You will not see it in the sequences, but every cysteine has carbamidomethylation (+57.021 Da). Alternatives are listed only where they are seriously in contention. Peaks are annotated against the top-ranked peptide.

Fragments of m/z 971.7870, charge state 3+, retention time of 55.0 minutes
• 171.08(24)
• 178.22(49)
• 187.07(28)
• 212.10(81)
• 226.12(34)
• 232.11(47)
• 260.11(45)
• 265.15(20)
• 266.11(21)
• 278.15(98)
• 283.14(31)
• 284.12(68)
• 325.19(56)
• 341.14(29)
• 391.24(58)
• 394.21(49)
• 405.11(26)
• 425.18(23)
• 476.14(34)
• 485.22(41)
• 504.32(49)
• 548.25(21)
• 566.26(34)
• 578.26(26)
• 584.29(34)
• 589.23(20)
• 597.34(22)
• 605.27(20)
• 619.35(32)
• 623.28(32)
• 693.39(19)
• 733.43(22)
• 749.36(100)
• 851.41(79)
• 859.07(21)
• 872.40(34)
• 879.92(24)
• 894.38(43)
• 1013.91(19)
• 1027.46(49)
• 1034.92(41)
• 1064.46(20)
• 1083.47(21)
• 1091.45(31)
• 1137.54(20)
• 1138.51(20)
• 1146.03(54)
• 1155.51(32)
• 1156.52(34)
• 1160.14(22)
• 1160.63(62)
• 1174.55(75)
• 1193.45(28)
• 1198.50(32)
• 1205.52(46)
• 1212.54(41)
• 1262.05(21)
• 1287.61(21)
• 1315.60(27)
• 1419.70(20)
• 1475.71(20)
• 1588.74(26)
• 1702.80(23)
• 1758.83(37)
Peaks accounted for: none made
Call: unidentified
Neutral mass: 2912.339 Da

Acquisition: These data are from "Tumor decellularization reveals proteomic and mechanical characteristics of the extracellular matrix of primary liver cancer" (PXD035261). Origin (species): Homo sapiens. The study characterizes the extracellular matrix of primary liver cancers (hepatocellular carcinoma and cholangiocarcinoma) by decellularizing tumor and adjacent liver tissue and profiling the matrix proteome, alongside mechanical testing. Tumor and adjacent non-tumor matrix scaffolds from patients were analyzed by label-free proteomics, some with repeat injections. The protease here was trypsin. Instrument and fragmentation method: Orbitrap Fusion Lumos, HCD.